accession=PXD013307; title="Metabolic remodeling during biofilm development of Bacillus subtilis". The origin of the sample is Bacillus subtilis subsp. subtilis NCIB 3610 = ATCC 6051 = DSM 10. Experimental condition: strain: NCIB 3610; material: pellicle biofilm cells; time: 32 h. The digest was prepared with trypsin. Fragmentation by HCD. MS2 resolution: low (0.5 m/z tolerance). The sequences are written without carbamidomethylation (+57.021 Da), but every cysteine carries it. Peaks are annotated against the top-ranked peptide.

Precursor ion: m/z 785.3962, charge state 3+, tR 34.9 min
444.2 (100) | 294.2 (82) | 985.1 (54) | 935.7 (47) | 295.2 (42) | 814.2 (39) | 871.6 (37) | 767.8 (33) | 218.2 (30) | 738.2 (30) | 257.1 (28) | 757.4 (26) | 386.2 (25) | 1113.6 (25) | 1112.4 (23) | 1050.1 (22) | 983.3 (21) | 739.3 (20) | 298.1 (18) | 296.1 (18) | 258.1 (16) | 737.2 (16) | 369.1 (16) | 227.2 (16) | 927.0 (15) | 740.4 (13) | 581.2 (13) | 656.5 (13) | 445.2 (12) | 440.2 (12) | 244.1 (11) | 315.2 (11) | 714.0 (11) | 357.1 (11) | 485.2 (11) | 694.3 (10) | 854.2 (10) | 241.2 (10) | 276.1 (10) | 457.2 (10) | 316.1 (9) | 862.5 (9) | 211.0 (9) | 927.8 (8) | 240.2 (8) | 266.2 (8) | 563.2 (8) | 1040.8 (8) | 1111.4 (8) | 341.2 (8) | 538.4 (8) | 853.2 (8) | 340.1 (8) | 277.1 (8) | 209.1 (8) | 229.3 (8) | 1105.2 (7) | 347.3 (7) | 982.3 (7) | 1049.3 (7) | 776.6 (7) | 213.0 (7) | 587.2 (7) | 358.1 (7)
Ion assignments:
y2+: 218.2
y3+: 347.3
y4+: 444.2
y5+: 581.2
y6+: 694.3
y11++: 656.5
y12++: 714.0
y13++: 757.4
y14++: 814.2
y15++: 871.6
y17++: 985.1
y19++: 1113.6
b3+: 257.1
b4+: 386.2
b5+: 485.2
y15-H2O++: 862.5
a3+: 229.3
y16++ or y8+: 935.7
y4+ M+1: 445.2
First choice: AGQEVQDISDRYGLQIHPEAK
Chance of being right: 99%
Mods: none; Calculated monoisotopic mass: 2353.1662 Da; Error: +0.2 ppm; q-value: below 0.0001; Organism: Bacillus subtilis; Stretches of unproven order: A1-G2, R11-Q15, A20-K21